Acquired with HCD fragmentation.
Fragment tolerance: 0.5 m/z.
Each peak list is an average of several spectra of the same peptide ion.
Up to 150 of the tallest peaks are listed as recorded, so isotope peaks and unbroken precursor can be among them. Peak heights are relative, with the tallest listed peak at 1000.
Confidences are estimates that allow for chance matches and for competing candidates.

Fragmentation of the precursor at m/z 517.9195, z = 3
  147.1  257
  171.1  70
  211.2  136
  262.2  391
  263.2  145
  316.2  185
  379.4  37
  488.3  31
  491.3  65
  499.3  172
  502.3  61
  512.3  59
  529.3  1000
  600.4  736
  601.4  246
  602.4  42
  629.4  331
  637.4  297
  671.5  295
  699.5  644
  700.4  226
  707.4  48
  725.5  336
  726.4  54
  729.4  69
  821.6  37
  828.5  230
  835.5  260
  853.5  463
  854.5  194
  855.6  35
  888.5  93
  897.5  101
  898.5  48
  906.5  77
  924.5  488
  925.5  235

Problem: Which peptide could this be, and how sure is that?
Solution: ARDWVAESLDFDK
Probability correct: 99%

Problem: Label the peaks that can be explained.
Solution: 147.1 (y1), 211.2 (b2-NH3), 262.2 (y2), 529.3 (b4), 600.4 (a5), 637.4 (y5), 671.5 (a6), 699.5 (b6), 700.4 (b6 isotope), 707.4 (y6-NH3), 828.5 (b7), 835.5 (y7-H2O), 853.5 (y7), 854.5 (y7 isotope), 897.5 (b8-H2O), 906.5 (y8-H2O), 924.5 (y8), 925.5 (y8 isotope)

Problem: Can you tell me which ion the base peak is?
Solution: m/z 529.3 = b4; the first 4 residues (ARDW), charge 1+.

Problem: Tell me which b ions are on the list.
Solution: b4, b6 and b7.